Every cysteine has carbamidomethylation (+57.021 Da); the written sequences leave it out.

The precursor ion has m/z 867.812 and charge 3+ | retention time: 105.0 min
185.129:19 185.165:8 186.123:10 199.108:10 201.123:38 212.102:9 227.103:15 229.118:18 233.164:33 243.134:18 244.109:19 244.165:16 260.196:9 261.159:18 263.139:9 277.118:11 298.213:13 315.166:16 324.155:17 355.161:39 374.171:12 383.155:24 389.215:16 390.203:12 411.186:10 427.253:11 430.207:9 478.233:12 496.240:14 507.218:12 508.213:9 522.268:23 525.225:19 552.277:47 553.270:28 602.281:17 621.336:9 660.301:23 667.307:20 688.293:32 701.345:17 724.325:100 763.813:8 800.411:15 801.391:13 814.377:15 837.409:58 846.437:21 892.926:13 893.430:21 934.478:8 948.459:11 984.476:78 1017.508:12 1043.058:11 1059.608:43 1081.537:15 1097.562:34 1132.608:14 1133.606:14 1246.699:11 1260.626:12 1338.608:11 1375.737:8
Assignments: 260.20 -> y2 +LK | 1059.61 -> y9 | 185.13 -> b2 +AL | 298.21 -> b3 +L | 427.25 -> b4 +E
Ranked matches: {"ALLEPAPETPPQAQVPEFIDVVLK": "60%", "other": "40%"}
Neutral mass: 2600.414 Da
Likely co-fragmented peptide: LFEYGGFPPESNYLFLGDYVDR, charge 3, m/z 866.74; its peaks: 261.16 -> b2 | 389.22 -> y3 | 390.20 -> b3 | 552.28 -> y4 | 667.31 -> b6 | 724.33 -> y6 | 814.38 -> b7 | 837.41 -> y7 | 984.48 -> y8 | 1097.56 -> y9 | 1260.63 -> y10 | 1338.61 -> b12

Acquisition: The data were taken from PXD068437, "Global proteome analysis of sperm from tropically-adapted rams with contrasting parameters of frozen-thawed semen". Species sampled: Ovis aries. Washed sperm lysed in urea buffer, acetone-precipitated, reduced with DTT, alkylated with iodoacetamide, trypsin digested, C18 desalted; nano-UHPLC C18 with 170 min gradient, Q Exactive Plus, positive-mode DDA top-20 HCD, technical duplicates. Sample conditions: strain: hair sheep. The enzyme used for digestion was trypsin. These spectra were measured on Q Exactive Plus.